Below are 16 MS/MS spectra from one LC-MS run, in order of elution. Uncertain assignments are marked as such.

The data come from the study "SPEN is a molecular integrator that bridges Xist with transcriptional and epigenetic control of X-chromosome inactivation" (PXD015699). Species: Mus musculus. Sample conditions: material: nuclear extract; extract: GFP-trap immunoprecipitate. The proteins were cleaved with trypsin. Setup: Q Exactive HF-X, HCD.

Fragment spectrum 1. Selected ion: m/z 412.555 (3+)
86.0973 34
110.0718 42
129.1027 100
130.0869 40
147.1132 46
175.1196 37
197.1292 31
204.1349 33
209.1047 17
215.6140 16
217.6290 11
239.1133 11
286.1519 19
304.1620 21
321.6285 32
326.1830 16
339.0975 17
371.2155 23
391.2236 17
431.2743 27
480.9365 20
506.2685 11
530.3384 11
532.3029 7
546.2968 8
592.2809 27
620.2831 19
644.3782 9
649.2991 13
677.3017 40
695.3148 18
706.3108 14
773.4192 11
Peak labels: 86.0973 L/I immonium, 110.0718 H immonium, 129.1027 y1-H2O, 130.0869 y1-NH3, 147.1132 y1, 197.1292 a2, 431.2743 y3, 506.2685 y8++, 530.3384 y4, 592.2809 b5, 644.3782 y5, 706.3108 b6, 773.4192 y6
Best match: [Gln->pyro-Glu]-QLTHENVQRK
Certainty: 99%
Modifications: cyclisation to pyroglutamate on the N-terminus

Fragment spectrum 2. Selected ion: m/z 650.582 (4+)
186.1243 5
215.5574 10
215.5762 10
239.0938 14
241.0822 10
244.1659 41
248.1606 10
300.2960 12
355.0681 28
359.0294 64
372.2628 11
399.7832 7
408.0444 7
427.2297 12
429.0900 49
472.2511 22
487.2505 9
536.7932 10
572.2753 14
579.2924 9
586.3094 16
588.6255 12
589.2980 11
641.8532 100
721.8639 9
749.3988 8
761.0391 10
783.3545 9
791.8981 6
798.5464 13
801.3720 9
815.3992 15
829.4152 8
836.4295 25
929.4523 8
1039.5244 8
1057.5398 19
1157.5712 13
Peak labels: 248.1606 y2, 472.2511 b8++, 487.2505 y9++, 572.2753 b5, 579.2924 y11++, 588.6255 b16+++, 721.8639 b13++, 749.3988 y7, 761.0391 b21+++, 791.8981 y15-NH3++, 815.3992 b7, 836.4295 y8, 1157.5712 y11
Best match: ARNTEKDKGEQGKPSHSETSLATK
Certainty: 90%
Modifications: none

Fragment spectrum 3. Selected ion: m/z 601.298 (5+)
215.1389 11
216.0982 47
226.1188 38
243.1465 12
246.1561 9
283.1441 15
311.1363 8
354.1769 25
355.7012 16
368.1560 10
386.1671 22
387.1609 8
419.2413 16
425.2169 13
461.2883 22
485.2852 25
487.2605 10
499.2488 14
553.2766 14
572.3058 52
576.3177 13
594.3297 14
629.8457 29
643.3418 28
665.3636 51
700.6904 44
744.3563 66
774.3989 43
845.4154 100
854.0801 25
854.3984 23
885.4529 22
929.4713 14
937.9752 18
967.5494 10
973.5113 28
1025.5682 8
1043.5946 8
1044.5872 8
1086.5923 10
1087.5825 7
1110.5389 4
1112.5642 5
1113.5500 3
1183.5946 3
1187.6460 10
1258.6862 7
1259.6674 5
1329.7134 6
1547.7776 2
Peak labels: 215.1389 internal-TI, 216.0982 b2, 226.1188 internal-PQ, 354.1769 internal-PQQ, 386.1671 b4-H2O, 387.1609 internal-NNGT, 425.2169 internal-PQQA, 461.2883 y3, 487.2605 y8++, 499.2488 b5-H2O, 553.2766 internal-PQQAQ, 576.3177 y4, 594.3297 y10++, 629.8457 y11++, 665.3636 y12++, 700.6904 y19+++, 774.3989 y14++, 845.4154 y7, 929.4713 y17-NH3++, 937.9752 y17++, 973.5113 y8, 1086.5923 y9, 1187.6460 y10, 1258.6862 y11, 1329.7134 y12, 1547.7776 y14
Best match: NTSTINNGTPQQAQSMAATIKPGDDWKK
Certainty: 90%
Modifications: none

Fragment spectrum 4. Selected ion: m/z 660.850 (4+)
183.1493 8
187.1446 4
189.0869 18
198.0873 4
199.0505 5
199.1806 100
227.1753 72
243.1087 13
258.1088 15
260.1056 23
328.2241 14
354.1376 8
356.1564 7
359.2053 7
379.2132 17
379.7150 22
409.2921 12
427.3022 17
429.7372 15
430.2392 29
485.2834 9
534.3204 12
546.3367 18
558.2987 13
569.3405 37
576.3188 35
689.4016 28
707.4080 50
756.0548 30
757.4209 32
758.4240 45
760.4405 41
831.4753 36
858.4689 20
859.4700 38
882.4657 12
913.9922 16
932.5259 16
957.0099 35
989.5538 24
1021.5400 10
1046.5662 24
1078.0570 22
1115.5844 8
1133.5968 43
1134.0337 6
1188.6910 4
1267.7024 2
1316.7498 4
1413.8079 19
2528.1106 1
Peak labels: 199.1806 a2, 227.1753 b2, 707.4080 y14++, 957.0099 y19++, 1078.0570 y21++, 1188.6910 y11, 1316.7498 y13, 1413.8079 y14
Best match: LLMQNQSSTSHPGASISLSRPSLTK
Certainty: 90%
Modifications: none

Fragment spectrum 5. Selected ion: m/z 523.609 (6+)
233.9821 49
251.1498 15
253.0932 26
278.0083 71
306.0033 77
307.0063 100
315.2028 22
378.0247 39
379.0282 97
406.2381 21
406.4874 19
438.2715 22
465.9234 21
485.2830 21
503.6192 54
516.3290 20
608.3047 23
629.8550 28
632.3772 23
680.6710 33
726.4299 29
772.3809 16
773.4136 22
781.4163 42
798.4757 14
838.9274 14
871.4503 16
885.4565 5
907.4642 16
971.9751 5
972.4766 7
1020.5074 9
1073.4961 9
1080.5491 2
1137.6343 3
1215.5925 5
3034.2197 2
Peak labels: 516.3290 y4, 680.6710 y16+++, 781.4163 y12++, 838.9274 y13++, 885.4565 b8, 907.4642 y14++, 971.9751 y15++, 972.4766 y15++ M+1, 1020.5074 y16++, 1080.5491 y8
Best match: ISKEQGLEVLPEHDPIRDQSWYVNRK
Certainty: 90%
Modifications: none

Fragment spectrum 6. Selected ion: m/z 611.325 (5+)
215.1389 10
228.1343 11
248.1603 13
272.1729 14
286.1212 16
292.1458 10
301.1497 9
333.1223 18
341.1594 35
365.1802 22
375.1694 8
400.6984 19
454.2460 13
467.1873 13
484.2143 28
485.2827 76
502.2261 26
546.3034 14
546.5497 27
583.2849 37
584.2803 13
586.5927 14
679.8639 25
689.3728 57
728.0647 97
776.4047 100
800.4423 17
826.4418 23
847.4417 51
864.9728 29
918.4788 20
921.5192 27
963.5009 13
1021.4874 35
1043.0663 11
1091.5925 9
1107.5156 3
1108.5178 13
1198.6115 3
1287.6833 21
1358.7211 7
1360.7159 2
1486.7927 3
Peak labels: 228.1343 internal-VQ, 248.1603 y2, 341.1594 internal-PGW, 454.2460 internal-PGWI, 484.2143 b5-H2O, 502.2261 b5, 583.2849 b6-H2O, 679.8639 y12++, 728.0647 y19+++, 826.4418 y7, 847.4417 b24+++, 864.9728 y15++, 921.5192 y16++, 963.5009 y8, 1043.0663 y18++, 1091.5925 y19++, 1287.6833 y11, 1358.7211 y12
Best match: QTQGSVQAAPGWIELKAPNLHEALHQTK
Certainty: 90%
Modifications: none

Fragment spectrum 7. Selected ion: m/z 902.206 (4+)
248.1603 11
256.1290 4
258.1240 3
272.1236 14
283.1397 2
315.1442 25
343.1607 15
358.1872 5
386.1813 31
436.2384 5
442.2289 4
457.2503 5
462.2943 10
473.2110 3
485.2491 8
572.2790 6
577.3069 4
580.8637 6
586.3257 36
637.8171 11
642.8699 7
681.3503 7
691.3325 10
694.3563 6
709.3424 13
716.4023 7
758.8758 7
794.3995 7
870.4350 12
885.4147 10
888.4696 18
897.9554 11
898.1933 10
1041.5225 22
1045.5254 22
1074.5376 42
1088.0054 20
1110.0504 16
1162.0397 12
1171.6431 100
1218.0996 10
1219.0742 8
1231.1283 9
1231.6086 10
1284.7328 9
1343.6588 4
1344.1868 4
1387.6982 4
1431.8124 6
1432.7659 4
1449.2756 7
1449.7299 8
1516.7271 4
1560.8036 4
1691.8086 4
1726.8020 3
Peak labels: 248.1603 y2, 258.1240 internal-AW, 315.1442 b3, 358.1872 a4, 386.1813 b4, 442.2289 internal-IEAQ, 462.2943 y4, 485.2491 b5, 572.2790 b6, 586.3257 y11++, 637.8171 b12++, 642.8699 y12++, 681.3503 a7, 691.3325 b7-H2O, 694.3563 b13++, 709.3424 b7, 716.4023 y13++, 758.8758 b14++, 794.3995 b15++, 888.4696 y16++, 897.9554 prec-NH3++++, 1045.5254 y19++, 1088.0054 b20++, 1110.0504 y20++, 1171.6431 y11, 1218.0996 b22++, 1231.1283 y22++, 1284.7328 y12, 1387.6982 b13, 1431.8124 y13, 1516.7271 b14
Best match: GAWAVSHPNPKEIEAQDSQEFLPVAGNRDTLTK
Certainty: 99%
Modifications: none

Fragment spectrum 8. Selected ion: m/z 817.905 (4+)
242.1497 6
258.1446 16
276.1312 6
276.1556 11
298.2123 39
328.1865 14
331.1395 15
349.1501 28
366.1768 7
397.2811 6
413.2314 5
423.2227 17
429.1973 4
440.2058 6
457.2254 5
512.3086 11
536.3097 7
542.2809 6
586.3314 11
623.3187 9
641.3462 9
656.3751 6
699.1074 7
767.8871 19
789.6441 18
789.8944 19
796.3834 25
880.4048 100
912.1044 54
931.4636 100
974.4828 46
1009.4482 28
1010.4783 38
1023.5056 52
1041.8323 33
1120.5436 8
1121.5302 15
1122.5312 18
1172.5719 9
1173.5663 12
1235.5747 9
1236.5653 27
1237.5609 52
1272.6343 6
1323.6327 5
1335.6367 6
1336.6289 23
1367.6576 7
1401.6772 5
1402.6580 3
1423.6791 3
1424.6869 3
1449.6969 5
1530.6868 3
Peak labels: 258.1446 y2-H2O, 276.1556 y2, 331.1395 b3-H2O, 349.1501 b3, 423.2227 y3, 536.3097 y4, 623.3187 y17+++, 796.3834 b21+++, 931.4636 y25+++, 1122.5312 y11-NH3, 1272.6343 b11, 1401.6772 b12, 1423.6791 b26++
Best match: NSFQPVNSLREEERRESAAADAGFALFEK
Certainty: 90%
Modifications: none

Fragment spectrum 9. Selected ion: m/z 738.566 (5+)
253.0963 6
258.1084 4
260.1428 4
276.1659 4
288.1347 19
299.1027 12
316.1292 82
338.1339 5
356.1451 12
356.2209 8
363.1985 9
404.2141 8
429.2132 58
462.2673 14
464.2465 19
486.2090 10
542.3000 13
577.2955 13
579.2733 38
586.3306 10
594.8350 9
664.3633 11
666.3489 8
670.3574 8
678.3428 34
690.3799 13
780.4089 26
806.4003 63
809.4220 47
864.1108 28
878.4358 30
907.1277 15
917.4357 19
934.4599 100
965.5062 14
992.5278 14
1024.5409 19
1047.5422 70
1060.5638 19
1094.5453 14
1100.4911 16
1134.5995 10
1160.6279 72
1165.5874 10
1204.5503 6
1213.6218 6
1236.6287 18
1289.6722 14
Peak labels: 260.1428 b2, 462.2673 y4, 577.2955 y5, 594.8350 y10++, 690.3799 y6, 780.4089 y21+++, 809.4220 y22+++, 1060.5638 y9, 1100.4911 b9, 1134.5995 y20++, 1213.6218 y22++
Best match: MKDLQEPEEYSAGDLDHDLSVKKQELIDSISR
Certainty: 90%
Modifications: none
Probably co-isolated: WELLQQVDTSTR (2+), giving 276.1659 y2, 316.1292 b2, 363.1985 y3, 429.2132 b3, 464.2465 y4, 542.3000 b4, 579.2733 y5, 670.3574 b5, 678.3428 y6, 806.4003 y7, 934.4599 y8, 1047.5422 y9, 1160.6279 y10, 1289.6722 y11

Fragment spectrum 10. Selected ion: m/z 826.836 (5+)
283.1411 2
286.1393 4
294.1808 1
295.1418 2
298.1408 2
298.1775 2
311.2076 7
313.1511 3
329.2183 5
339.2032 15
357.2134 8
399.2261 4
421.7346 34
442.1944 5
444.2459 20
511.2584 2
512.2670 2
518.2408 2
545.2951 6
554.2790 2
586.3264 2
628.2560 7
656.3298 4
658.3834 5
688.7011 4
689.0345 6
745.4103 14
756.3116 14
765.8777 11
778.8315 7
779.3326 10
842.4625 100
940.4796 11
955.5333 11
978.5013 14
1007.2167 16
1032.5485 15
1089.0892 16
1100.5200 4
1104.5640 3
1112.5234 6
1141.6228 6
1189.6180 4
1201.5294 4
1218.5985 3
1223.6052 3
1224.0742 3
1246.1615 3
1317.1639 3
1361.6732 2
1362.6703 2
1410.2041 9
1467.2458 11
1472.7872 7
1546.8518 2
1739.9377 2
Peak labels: 283.1411 internal-QPG, 295.1418 internal-PNT-H2O, 298.1408 internal-PEA, 298.1775 internal-LPS, 313.1511 internal-PNT, 329.2183 a4, 339.2032 b4-H2O, 357.2134 b4, 399.2261 internal-PSLT, 421.7346 y8++, 442.1944 internal-PNTE, 444.2459 y4, 518.2408 internal-PSFW, 545.2951 y5, 628.2560 internal-PNTEGE, 658.3834 y6, 745.4103 y7, 842.4625 y8, 1112.5234 b11, 1141.6228 y10, 1472.7872 y13
Best match: AATLPNTEGEQPGPSVGPVGKDKDKALPSFWIPSLTPEAK
Certainty: 90%
Modifications: none

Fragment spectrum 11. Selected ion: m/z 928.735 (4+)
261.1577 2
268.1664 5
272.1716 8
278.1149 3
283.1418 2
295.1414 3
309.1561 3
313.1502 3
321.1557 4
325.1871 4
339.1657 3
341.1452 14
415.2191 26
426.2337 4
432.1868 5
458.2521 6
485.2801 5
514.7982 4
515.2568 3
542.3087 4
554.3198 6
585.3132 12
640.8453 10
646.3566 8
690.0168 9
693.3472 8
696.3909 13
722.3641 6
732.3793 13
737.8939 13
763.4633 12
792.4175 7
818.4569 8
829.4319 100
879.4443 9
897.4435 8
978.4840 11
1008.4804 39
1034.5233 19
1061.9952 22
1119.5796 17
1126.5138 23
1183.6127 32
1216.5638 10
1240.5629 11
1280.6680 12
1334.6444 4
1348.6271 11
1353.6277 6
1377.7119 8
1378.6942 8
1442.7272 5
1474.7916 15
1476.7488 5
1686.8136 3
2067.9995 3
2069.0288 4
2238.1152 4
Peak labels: 268.1664 b3, 272.1716 y2, 339.1657 internal-PPSG, 415.2191 y7++, 542.3087 internal-PIPPH, 585.3132 y5, 640.8453 y12++, 732.3793 y6, 737.8939 y14++, 829.4319 y7, 879.4443 b16++, 1034.5233 y19-H2O++, 1119.5796 b20++, 1183.6127 y11, 1280.6680 y12, 1377.7119 y13, 1474.7916 y14, 2069.0288 y19-NH3, 2238.1152 b20
Best match: AVPIPPHPIYIPPSM[Oxidation]MEHTLPPPPSGLPFNAQPR
Certainty: 50%
Alternative assignments: AVPIPPHPIYIPPSMM[Oxidation]EHTLPPPPSGLPFNAQPR - 40%

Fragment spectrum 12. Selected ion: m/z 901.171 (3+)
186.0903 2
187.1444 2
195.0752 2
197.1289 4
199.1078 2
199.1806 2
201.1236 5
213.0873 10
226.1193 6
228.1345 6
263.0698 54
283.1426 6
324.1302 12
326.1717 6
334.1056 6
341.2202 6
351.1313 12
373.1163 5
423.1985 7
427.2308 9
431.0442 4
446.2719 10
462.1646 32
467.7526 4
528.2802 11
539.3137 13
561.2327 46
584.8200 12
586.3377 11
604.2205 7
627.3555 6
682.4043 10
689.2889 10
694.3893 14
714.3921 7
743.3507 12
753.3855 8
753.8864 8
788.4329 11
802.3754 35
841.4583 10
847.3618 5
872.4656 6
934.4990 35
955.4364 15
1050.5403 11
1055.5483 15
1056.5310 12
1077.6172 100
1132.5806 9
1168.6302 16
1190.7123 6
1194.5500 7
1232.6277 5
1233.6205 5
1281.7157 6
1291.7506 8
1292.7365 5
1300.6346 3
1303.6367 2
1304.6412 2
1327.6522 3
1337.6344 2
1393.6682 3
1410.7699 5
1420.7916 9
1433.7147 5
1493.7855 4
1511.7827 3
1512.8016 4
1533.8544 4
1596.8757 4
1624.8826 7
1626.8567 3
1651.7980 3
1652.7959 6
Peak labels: 283.1426 internal-PAN, 341.2202 internal-NLL, 528.2802 b9++, 539.3137 y10++, 584.8200 b10++, 627.3555 b5, 682.4043 y6, 1055.5483 b9, 1077.6172 y10, 1168.6302 b10, 1190.7123 y11, 1281.7157 b11, 1291.7506 y12, 1410.7699 b12, 1420.7916 y13, 1493.7855 b13-H2O, 1511.7827 b13, 1533.8544 y14, 1624.8826 b14
Best match: LRELDLSNNLLETLPANLGLSHLR
Certainty: 90%
Modifications: none

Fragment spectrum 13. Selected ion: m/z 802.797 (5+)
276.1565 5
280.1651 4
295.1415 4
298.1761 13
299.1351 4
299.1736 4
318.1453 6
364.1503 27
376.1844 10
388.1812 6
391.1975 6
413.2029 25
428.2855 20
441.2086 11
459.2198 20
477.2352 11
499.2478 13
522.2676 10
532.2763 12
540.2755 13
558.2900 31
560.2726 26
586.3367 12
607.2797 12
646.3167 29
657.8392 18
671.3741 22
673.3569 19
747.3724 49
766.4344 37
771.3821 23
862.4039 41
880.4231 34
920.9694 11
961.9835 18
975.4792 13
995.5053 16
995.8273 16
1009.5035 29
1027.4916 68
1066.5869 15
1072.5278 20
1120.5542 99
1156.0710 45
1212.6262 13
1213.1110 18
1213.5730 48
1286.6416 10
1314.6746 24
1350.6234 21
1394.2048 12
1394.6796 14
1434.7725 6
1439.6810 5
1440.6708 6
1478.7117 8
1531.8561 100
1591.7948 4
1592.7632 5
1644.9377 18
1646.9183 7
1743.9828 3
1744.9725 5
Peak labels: 276.1565 y2, 280.1651 internal-PVT-H2O, 298.1761 internal-PVT, 318.1453 internal-PGY, 364.1503 internal-TDF, 413.2029 internal-PVTD, 477.2352 internal-TDFI, 499.2478 b5, 560.2726 internal-PVTDF, 607.2797 y10++, 646.3167 b6, 673.3569 internal-PVTDFI, 747.3724 y19+++, 862.4039 b8-H2O, 880.4231 b8, 961.9835 y16++, 1027.4916 b9, 1120.5542 y19++, 1156.0710 y20++, 1212.6262 y21++, 1213.5730 y10, 1350.6234 y11, 1394.2048 y24++, 1439.6810 b13, 1478.7117 y12, 1591.7948 y13
Best match: KDPSAFFSFPVTDFIAPGYSMIIKHPMDFSTMKEK
Certainty: 90%
Modifications: none

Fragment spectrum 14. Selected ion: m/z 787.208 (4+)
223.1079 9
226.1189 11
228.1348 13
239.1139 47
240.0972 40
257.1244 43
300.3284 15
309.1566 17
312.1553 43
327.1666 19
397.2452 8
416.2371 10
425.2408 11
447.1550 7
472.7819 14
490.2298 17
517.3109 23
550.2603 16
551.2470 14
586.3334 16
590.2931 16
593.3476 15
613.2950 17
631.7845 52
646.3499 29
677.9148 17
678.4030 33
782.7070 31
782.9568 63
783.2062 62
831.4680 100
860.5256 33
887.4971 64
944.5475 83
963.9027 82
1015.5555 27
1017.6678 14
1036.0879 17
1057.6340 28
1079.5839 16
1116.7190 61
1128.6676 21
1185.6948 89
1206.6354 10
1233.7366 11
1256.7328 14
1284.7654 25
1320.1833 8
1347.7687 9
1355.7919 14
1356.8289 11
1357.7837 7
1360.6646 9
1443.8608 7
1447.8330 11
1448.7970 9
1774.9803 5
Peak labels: 226.1189 internal-QP, 228.1348 internal-VGA, 239.1139 b2-H2O, 240.0972 b2-NH3, 257.1244 b2, 309.1566 internal-PTQ-H2O, 312.1553 internal-PVD, 327.1666 internal-PTQ, 416.2371 y8++, 425.2408 internal-PVDI, 472.7819 y9++, 490.2298 internal-PTQY, 517.3109 y5, 550.2603 b5-H2O, 551.2470 b5-NH3, 593.3476 y12++, 646.3499 y6, 677.9148 b12-H2O++, 678.4030 b12-NH3++, 782.7070 prec-H2O++++, 782.9568 prec-NH3++++, 783.2062 prec-NH3++++ M+1, 831.4680 y8, 887.4971 y17++, 944.5475 y9, 963.9027 y27+++, 1036.0879 b19-H2O++, 1057.6340 y10, 1128.6676 y11, 1185.6948 y12, 1256.7328 b11-NH3, 1284.7654 y13, 1355.7919 b12-NH3, 1447.8330 y14
Best match: QQPVDIPLRLLVPTQYVGAIIGKEGATIR
Certainty: 90%
Modifications: none

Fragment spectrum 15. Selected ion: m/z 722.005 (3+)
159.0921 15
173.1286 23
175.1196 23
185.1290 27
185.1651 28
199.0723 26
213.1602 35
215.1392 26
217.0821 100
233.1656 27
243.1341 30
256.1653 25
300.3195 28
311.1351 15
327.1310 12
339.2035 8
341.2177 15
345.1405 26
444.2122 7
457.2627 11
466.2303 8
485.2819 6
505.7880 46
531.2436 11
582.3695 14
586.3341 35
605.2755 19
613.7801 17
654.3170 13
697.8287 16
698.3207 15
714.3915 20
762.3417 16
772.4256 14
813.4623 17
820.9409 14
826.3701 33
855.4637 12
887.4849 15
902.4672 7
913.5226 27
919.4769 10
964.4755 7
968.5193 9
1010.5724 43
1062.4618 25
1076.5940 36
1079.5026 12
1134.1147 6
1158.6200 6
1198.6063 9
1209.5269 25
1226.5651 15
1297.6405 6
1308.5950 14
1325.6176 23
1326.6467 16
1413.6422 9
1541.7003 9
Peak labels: 217.0821 y2-H2O, 311.1351 b3-NH3, 327.1310 internal-SEQ-H2O, 345.1405 internal-SEQ, 444.2122 internal-VSEQ, 531.2436 b9-H2O++, 605.2755 b10-NH3++, 613.7801 b10++, 654.3170 b11-H2O++, 697.8287 b12-H2O++, 698.3207 b12-NH3++, 762.3417 b13-H2O++, 826.3701 b14-H2O++, 964.4755 b8, 1062.4618 b9-NH3, 1079.5026 b9, 1209.5269 b10-NH3, 1226.5651 b10, 1297.6405 a11, 1308.5950 b11-NH3, 1325.6176 b11, 1541.7003 b13
Best match: QQAAFRDFDFVSEQFLES
Certainty: 90%
Modifications: none

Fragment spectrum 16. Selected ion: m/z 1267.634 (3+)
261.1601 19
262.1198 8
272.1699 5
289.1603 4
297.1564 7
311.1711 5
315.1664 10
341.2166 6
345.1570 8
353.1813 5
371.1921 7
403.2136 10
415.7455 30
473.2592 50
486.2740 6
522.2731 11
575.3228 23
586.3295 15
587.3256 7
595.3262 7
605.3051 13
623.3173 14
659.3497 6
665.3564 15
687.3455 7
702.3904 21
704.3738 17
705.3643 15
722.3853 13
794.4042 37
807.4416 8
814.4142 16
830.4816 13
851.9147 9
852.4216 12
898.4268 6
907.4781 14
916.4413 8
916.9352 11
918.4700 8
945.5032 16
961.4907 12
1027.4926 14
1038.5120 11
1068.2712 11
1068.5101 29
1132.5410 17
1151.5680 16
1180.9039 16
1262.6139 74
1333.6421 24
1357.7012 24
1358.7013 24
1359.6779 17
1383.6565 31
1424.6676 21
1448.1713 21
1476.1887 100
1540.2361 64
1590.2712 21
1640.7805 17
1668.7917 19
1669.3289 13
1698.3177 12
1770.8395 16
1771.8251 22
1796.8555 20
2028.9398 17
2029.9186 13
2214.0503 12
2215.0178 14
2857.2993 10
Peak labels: 261.1601 b2, 262.1198 internal-FN, 297.1564 internal-NTV-H2O, 315.1664 internal-NTV, 415.7455 y7++, 473.2592 y8++, 522.2731 b4, 575.3228 y5, 595.3262 b11-H2O++, 605.3051 b5-H2O, 623.3173 b5, 665.3564 y12++, 704.3738 b6-H2O, 705.3643 b6-NH3, 722.3853 b6, 794.4042 y14++, 830.4816 y7, 851.9147 y15++, 852.4216 y15++ M+1, 916.4413 y16++, 916.9352 y16++ M+1, 945.5032 y8, 1038.5120 y18++, 1180.9039 y31+++, 1383.6565 y24++, 1476.1887 y26++, 1540.2361 y27++, 1770.8395 y31++, 2214.0503 b19
Best match: LFFNTVKGQTAIFEEMIEDEEGLVDDRVPTTTR
Certainty: 90%
Modifications: none